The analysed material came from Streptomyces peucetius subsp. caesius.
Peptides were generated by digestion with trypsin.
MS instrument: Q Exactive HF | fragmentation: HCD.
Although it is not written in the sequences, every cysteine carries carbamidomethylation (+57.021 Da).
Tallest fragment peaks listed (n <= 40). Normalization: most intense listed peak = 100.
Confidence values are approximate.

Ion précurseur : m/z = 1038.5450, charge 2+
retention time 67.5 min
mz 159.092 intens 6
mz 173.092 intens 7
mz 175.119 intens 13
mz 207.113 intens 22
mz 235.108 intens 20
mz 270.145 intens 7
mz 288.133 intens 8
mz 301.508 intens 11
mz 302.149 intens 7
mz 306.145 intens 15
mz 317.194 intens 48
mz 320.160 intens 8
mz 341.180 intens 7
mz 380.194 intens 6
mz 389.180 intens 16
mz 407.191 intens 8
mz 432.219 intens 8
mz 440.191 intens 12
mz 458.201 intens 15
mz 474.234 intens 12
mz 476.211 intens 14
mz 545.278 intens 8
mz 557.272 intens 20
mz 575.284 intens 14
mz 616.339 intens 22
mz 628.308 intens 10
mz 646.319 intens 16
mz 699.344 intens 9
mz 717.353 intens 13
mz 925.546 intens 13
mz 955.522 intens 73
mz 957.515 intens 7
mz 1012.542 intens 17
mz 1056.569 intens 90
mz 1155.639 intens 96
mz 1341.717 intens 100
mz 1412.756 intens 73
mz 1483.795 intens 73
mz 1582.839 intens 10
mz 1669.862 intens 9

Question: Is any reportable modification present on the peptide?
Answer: None.

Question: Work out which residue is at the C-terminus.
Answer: R = arginine.

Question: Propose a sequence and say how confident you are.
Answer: SFATSVAAWVTPLEALDAAR (99%)

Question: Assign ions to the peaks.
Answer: 159.092: Imm-W, 173.092: AT internal, 175.119: y1, 207.113: a2, 235.108: b2, 288.133: b3-H2O, 302.149: FAT-H2O internal, 306.145: b3, 317.194: y3, 320.160: FAT internal, 389.180: b4-H2O, 407.191: b4, 432.219: y4, 476.211: b5-H2O, 575.284: b6-H2O, 616.339: y6, 646.319: b7-H2O, 717.353: b8-H2O, 955.522: y9, 1056.569: y10, 1155.639: y11, 1341.717: y12, 1412.756: y13, 1483.795: y14, 1582.839: y15

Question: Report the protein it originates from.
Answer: fumarylacetoacetase (fahA, A0ABY6I9W1), residues 249 to 268.

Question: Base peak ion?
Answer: The peak at m/z 1341.717 belongs to y12, i.e. the last 12 residues (WVTPLEALDAAR), charge 1+.

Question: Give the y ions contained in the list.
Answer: y1, y3, y4, y6, y9, y10, y11, y12, y13, y14 and y15.

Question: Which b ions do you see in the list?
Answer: b2, b3 and b4.